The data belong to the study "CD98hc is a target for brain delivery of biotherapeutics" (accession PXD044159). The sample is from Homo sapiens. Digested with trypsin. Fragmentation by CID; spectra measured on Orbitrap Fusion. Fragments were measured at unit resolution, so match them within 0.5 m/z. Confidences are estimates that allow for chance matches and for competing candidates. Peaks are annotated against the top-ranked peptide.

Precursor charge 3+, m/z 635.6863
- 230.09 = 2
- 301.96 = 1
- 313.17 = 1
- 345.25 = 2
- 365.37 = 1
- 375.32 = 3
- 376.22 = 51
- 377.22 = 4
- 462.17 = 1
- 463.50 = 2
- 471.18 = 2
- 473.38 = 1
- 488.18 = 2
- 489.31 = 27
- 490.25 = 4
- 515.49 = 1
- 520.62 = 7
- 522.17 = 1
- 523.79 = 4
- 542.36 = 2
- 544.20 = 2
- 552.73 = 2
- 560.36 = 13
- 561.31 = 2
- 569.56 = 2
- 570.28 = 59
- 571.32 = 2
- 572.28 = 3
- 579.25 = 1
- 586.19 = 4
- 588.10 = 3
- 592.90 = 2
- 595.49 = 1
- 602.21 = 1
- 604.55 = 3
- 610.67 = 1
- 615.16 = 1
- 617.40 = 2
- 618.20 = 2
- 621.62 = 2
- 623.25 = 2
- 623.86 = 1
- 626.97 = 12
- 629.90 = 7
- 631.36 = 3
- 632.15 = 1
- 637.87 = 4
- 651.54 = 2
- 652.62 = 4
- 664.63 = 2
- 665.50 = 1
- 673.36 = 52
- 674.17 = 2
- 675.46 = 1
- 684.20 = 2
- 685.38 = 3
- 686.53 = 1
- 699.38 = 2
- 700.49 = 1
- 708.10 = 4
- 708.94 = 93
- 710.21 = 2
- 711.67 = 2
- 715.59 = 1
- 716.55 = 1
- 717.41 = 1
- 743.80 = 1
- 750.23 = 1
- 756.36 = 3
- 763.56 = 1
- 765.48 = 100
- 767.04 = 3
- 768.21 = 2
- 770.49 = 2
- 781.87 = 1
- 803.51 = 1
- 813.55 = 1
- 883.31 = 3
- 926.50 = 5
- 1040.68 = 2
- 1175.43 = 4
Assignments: y1 +K(tmt) (376.22), y2 +L (489.31), y3 +A (560.36), y4 +A (631.36), b5 (883.31), b6²⁺ +Y (523.79), b7 +E (1175.43), b8²⁺ +V (637.87), b9²⁺ +A (673.36), b10²⁺ +A (708.94), b11²⁺ +L (765.48), b11-H2O²⁺ (756.36), y1 M+1 (377.22), y2 M+1 (490.25), y3 M+1 (561.31)
First choice: (tmt)-DFYDIYEVAALK(tmt)
Probability: 99%
Other possibilities: none in contention
PTMs: a TMT 6/10/11-plex tag on the N-terminus and a TMT 6/10/11-plex tag on K12
Matched intensity: 64%
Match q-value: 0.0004
Protein match: Two pore channel protein 1 (TPCN1, Q9ULQ1)
Residues: 398-409
Organism: Homo sapiens
Neutral mass: 1904.037 Da
Residues the ladder does not order: D1-I5